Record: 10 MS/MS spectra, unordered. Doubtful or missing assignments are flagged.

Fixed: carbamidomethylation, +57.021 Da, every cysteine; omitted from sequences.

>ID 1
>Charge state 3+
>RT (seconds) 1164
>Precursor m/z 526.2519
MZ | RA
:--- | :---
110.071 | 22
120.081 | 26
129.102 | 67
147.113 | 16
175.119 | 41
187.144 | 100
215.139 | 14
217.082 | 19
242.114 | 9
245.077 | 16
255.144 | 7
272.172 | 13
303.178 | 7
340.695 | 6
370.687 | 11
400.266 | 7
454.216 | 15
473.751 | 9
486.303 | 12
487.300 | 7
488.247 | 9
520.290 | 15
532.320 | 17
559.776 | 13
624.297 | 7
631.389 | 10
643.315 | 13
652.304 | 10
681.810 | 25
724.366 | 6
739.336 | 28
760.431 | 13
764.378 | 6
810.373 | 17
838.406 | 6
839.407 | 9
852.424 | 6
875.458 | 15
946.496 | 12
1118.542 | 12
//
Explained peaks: y1 +R 175.119; y2 +Q 303.178; y4 +TK 532.320; y5 +V 631.389; y6 +E 760.431; y7 +D 875.458; y8 +A 946.496; y8++ 473.751; y10 +GD 1118.542; y10++ 559.776; y11++ +E 624.297; y12++ +D 681.810; b2 +TI 215.139; a2 187.144; internal DE-CO 217.082; internal DE 245.077
Peptide: TIDEGDADEVTKQR (confidence 0.99)
Molecular formula: C63H105N19O28
Backbone bonds with an ion: 10 of 13
From protein: Lysine-specific demethylase 3B (KDM3B, Q7LBC6)

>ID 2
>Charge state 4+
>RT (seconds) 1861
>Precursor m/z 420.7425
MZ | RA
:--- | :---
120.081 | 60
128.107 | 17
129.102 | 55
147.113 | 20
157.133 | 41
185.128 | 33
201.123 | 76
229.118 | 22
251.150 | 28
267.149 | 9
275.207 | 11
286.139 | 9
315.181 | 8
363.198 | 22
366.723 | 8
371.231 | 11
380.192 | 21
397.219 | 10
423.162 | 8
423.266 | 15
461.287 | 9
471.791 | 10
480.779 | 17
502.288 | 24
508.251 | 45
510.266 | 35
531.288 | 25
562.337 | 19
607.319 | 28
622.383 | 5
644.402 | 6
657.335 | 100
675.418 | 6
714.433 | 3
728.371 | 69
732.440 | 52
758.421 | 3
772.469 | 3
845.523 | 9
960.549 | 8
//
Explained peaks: y1 +K 147.113; y2 +K 275.207; y3 +W 461.287; y4 +T 562.337; y5 +L 675.418; y6 +G 732.440; y6++ 366.723; y7 +L 845.523; y7++ 423.266; y8 +D 960.549; y8++ 480.779; b2 +LH 251.150; b3 +E 380.192; b4 +Q 508.251; b5 +V 607.319; y1-H2O 129.102; y6-H2O 714.433; b13-H2O++ 758.421; internal DLG 286.139
Peptide: LHEQVLDLGLTWKK (confidence 0.99)
Molecular formula: C78H126N20O21
Backbone bonds with an ion: 12 of 13
From protein: Activating signal cointegrator 1 complex subunit 3 (ASCC3, Q8N3C0)

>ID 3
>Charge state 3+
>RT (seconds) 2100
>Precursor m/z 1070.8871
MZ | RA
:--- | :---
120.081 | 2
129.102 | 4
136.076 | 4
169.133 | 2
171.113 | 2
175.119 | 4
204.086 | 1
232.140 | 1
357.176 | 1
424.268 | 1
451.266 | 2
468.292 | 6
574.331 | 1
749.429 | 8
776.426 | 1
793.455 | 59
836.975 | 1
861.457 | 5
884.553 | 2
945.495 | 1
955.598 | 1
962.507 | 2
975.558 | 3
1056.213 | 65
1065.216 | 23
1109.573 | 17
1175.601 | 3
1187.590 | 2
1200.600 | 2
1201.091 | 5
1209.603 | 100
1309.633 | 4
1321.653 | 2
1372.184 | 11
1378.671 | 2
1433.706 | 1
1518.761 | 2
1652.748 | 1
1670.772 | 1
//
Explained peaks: y1 +R 175.119; y2 +G 232.140; y8 861.457; y9 +T 962.507; y10 +F 1109.573; y12 +PD 1321.653; y13 +G 1378.671; y15 +NC 1652.748; y22++ 1209.603; y25++ +PLD 1372.184; b4 468.292; b7 +PLD 793.455; b10++ +PTR 574.331; b15++ 836.975; b17++ +CG 945.495; b21++ 1175.601; b26++ 1433.706; b28++ +LG 1518.761; y22-H2O++ 1200.600; y22-NH3++ 1201.091; b4-NH3 451.266; b7-NH3 776.426; a2 171.113; parent-NH3+++ 1065.216; imm. F 120.081
Peptide: TPLRPLDPTRLQGINCGPDFTPSFANLGR (confidence 0.90)
Molecular formula: C141H224N42O42S
Backbone bonds with an ion: 13 of 28
From protein: Eukaryotic translation initiation factor 4 gamma 1 (EIF4G1, Q04637)

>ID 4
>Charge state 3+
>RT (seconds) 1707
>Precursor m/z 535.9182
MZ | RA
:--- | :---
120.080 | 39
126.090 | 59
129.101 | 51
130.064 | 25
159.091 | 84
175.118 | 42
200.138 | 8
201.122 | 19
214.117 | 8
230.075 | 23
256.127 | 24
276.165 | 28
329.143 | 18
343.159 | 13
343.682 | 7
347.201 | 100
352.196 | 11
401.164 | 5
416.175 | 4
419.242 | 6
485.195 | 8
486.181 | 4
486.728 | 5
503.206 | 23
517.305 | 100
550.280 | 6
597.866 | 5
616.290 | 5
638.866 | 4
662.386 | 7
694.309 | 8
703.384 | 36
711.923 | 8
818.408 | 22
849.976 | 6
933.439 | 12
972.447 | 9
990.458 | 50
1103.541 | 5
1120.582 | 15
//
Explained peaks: y1 +R 175.118; b3 +VDN 329.143; b4 +S 416.175; b5 +S 503.206; b6 +L 616.290; b5-H2O 485.195; b5-NH3 486.181
Peptide: VDNSSLTGESEPQSR (confidence 0.90)
Molecular formula: C63H104N20O29
Backbone bonds with an ion: 5 of 14
From protein: Sodium/potassium-transporting ATPase subunit alpha-4 (ATP1A4, Q13733)

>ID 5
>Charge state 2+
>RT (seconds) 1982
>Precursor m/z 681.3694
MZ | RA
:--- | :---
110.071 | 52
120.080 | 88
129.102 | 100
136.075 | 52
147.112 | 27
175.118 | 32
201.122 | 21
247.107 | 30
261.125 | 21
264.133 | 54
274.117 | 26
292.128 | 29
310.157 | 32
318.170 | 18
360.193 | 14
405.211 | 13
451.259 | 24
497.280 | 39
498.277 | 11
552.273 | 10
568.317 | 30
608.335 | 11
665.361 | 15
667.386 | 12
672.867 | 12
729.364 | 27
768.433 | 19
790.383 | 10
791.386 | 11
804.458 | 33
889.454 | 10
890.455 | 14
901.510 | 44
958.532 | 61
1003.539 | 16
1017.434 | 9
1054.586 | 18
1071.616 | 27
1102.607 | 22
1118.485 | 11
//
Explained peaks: y1 +R 175.118; y7 790.383; y8 +V 889.454; b2 +LM[Oxidation] 261.125; b3 +V 360.193
Peptide: LM[Oxidation]VLVNAVEMAR (confidence 0.90)
Molecular formula: C58H104N16O17S2
Backbone bonds with an ion: 5 of 11
From protein: DNA polymerase delta catalytic subunit (POLD1, P28340)

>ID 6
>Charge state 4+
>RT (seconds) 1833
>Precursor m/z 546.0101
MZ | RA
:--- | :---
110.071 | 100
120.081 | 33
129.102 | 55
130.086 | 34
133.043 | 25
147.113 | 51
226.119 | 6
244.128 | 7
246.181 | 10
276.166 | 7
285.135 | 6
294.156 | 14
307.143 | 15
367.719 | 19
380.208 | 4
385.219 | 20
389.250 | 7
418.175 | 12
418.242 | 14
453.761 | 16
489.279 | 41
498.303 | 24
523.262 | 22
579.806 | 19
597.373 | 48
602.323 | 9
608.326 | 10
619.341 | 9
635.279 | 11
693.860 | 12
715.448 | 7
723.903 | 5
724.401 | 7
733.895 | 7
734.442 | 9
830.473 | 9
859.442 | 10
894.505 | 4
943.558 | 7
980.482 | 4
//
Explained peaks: y1 +K 147.113; y2 +C 307.143; y5 +AQE 635.279; b3 +GVH 294.156; b8 859.442; b9++ +W 523.262; b10++ +L 579.806; b12++ +LD 693.860; y1-NH3 130.086; y3-H2O 418.175; a2 129.102; imm. H 110.071; imm. C(cam) 133.043
Peptide: GVHIVSEHWLLDCAQECK (confidence 0.90)
Molecular formula: C94H145N27O29S2
Backbone bonds with an ion: 8 of 17
From protein: DNA topoisomerase 2-binding protein 1 (TOPBP1, Q92547)

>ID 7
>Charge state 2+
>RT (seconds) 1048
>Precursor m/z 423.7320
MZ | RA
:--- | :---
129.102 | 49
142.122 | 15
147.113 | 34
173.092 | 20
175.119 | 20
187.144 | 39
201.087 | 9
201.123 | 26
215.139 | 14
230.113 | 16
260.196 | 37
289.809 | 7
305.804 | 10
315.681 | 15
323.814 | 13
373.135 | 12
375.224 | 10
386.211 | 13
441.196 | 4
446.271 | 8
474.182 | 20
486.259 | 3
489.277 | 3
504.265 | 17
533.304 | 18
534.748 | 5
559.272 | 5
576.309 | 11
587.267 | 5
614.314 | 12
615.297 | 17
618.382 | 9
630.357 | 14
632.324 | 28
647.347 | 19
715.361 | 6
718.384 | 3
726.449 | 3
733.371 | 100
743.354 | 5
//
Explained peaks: y1 +K 147.113; y2 +I 260.196; y3 +D 375.224; y4 +E 504.265; y5 +Q 632.324; y6 +T 733.371; b2 +IT 215.139; b5 +QED 587.267; y1-H2O 129.102; y4-H2O 486.259; y5-H2O 614.314; y5-NH3 615.297; y6-H2O 715.361; a2 187.144; a5 559.272; internal TQ 230.113; internal QED 373.135; internal TQED 474.182
Peptide: ITQEDIK (confidence 0.99)
Molecular formula: C36H63N9O14
Backbone bonds with an ion: 6 of 6

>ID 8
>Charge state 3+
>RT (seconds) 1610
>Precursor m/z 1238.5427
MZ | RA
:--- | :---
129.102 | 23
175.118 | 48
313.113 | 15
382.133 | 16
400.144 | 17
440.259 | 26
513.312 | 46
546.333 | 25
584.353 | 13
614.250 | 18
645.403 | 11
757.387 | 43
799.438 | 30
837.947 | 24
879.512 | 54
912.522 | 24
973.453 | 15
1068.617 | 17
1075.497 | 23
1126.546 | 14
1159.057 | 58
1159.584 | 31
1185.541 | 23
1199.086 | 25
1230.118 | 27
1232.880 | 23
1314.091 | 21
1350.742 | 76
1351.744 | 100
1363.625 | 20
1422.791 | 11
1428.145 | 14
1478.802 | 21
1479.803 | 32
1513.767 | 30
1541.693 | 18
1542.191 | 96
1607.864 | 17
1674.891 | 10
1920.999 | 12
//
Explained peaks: y1 +R 175.118; y5 546.333; y6 +V 645.403; y8 +PH 879.512; y8++ 440.259; y14 1513.767; y14++ 757.387; y29++ 1541.693; b4-NH3 313.113; b5-NH3 400.144; b7-H2O 614.250; parent-NH3+++ 1232.880
Peptide: QGSGSSQPMEVQEGYGFGSGDDPYSSAEPHVSGVKR (confidence 0.60)

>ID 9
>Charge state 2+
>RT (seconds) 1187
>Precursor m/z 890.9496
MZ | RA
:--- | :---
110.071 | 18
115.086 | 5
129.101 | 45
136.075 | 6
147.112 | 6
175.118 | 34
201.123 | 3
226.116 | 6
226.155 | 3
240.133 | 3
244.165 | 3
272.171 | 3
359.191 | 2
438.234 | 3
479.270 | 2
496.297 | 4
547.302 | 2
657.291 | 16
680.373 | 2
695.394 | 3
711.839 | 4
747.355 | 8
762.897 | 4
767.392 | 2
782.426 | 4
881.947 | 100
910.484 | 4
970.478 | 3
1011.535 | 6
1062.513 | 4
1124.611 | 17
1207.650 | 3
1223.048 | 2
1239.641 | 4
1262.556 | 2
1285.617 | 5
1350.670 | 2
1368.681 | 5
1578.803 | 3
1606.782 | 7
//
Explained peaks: y1 +R 175.118; y4 +HAL 496.297; y6 +AQ 695.394; y7 +S 782.426; y8 +Q 910.484; y9 +T 1011.535; y10 +I 1124.611; y11 +D 1239.641; y12 +E 1368.681; y13++ +R 762.897; b5 657.291; b11 1285.617; b12++ +H 711.839; b13++ +A 747.355; b14 +L 1606.782; y4-NH3 479.270; y12-H2O 1350.670; a14 1578.803; parent-H2O++ 881.947; imm. H 110.071
Peptide: QQREDITQSAQHALR (confidence 0.99)
Molecular formula: C72H121N27O26
Backbone bonds with an ion: 12 of 14
From protein: Interleukin enhancer-binding factor 3 (ILF3, Q12906)

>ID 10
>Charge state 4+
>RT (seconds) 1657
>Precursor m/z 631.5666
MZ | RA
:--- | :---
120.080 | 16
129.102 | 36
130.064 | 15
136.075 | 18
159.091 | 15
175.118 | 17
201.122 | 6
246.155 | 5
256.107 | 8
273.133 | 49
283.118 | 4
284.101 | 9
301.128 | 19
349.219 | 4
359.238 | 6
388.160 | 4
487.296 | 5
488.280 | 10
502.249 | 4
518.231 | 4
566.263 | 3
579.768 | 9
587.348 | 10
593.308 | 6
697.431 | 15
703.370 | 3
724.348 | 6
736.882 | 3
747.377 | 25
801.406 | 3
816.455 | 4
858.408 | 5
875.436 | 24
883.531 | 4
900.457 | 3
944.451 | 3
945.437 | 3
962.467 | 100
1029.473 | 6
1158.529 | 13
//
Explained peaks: y1 +R 175.118; y4 +ALQ 487.296; y6 +PL 697.431; y6++ 349.219; y8 +SV 883.531; y14++ 736.882; y15++ +E 801.406; y17++ +PT 900.457; b5 593.308; b6 +M 724.348; imm. Y 136.075
Peptide: KAVYMMPTEGDDSSKSVPLALQR (confidence 0.90)
Molecular formula: C108H179N29O36S2
Backbone bonds with an ion: 8 of 22
From protein: Ubiquitin carboxyl-terminal hydrolase 7 (USP7, Q93009)

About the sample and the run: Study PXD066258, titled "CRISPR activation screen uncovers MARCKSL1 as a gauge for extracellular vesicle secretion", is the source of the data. Source organism: Homo sapiens. Protein digestion was performed with trypsin. The fragmentation method was HCD.